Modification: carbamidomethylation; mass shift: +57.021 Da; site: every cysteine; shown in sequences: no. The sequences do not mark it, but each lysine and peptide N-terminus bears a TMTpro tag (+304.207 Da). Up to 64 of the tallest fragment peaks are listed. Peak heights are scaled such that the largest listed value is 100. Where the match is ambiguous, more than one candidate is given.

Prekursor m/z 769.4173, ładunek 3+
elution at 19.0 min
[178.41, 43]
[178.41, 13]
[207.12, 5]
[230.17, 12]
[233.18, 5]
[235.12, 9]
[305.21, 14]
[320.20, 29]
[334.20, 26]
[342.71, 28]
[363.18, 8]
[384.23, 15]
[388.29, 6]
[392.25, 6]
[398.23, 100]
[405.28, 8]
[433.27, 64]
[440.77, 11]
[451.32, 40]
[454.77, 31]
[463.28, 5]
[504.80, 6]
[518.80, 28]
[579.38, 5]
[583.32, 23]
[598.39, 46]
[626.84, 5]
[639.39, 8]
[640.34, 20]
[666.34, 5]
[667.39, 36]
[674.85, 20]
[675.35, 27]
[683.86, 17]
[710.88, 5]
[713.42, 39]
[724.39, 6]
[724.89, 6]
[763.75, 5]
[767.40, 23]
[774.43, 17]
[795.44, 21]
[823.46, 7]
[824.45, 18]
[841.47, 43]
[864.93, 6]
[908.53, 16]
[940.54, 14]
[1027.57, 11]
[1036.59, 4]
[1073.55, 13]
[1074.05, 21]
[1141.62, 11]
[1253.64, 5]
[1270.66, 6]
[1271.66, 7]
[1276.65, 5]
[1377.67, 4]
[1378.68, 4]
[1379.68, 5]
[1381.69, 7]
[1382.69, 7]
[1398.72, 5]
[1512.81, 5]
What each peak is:
207.12	PH-CO internal
235.12	PH internal
305.21	whole tag
334.20	b3++
363.18	PHQ internal
398.23	b4++
405.28	a1
433.27	b1
451.32	y1
454.77	b5++
518.80	b6++
583.32	b7++
598.39	y2
639.39	a3
640.34	b8++
667.39	b3
674.85	b9-H2O++
675.35	b9-H2O++ 13C
683.86	b9++
713.42	y3
724.39	b10-H2O++
724.89	b10-H2O++ 13C
763.75	prec-NH3+++
795.44	b4
823.46	y4-H2O
824.45	y4-NH3
841.47	y4
908.53	b5
940.54	y5
1027.57	y6
1036.59	b6
1141.62	y7
1253.64	y8-NH3
1270.66	y8
1271.66	y8 13C
1381.69	y9-NH3
1382.69	y9-NH3 13C
1398.72	y9
Best candidate: QPHQIQENSVQDFK
Chance of being right: 99%
Modifications: only the fixed ones
Elemental formula: C89[13C]14H162N24[15N]4O31
Error: -0.5 ppm
Intensity explained: 72%
Backbone bonds with an ion: 12 of 13
Protein's organism: Homo sapiens
Order not fixed by the main ion series: P2-H3

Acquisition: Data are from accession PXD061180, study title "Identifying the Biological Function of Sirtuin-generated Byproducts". The specimen is from Homo sapiens. Recorded for this sample: strain: HCT116; material: cell lysate; extract: soluble fraction after 48-58 °C heat gradient; multiplexed treatments: water control, O-acetyl-ADP-ribose, ADP-ribose, nicotinamide, NAD, AMP (1 mM each). The protease used was trypsin. Instrument used: Orbitrap Fusion Lumos. Fragmentation used: HCD.